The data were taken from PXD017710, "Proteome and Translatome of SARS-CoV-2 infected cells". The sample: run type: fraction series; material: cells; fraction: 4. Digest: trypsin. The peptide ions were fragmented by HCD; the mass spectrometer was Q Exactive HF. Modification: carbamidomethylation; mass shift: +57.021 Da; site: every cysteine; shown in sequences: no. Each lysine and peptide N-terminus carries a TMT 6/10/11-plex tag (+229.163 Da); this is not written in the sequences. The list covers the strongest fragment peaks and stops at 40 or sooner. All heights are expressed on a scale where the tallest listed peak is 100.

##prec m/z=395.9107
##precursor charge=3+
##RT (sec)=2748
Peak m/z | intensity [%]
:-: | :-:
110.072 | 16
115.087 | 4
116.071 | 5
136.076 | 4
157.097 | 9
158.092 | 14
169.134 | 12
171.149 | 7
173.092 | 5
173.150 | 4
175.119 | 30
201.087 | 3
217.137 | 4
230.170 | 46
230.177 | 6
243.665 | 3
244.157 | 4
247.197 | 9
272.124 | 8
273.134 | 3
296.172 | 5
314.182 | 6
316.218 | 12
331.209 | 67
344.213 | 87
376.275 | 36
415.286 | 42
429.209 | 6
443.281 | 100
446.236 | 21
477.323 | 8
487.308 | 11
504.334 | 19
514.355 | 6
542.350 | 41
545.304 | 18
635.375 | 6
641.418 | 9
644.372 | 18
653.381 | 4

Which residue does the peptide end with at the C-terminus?
The residue is arginine (R).

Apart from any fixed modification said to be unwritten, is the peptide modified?
No, none.

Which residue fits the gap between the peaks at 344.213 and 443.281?
A gap of 99.068 fits valine (V), residue mass 99.068.

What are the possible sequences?
NVVVVDGVR, 0.99

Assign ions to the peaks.
int GV	157.10
y1-NH3	158.09
y1	175.12
intact tag	230.17
int VDG	272.12
y3-NH3	314.18
a1	316.22
y3	331.21
b1	344.21
a2	415.29
y4-NH3	429.21
b2	443.28
y4	446.24
a3	514.36
b3	542.35
y5	545.30
b4	641.42
y6	644.37

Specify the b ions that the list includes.
b1, b2, b3 and b4.

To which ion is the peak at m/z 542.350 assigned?
Ion: b3. m/z: 542.350. Corresponds to the first 3 residues (NVV), charge 1+.

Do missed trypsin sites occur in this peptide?
Missed sites: 0.

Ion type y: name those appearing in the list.
y1, y3, y4, y5 and y6.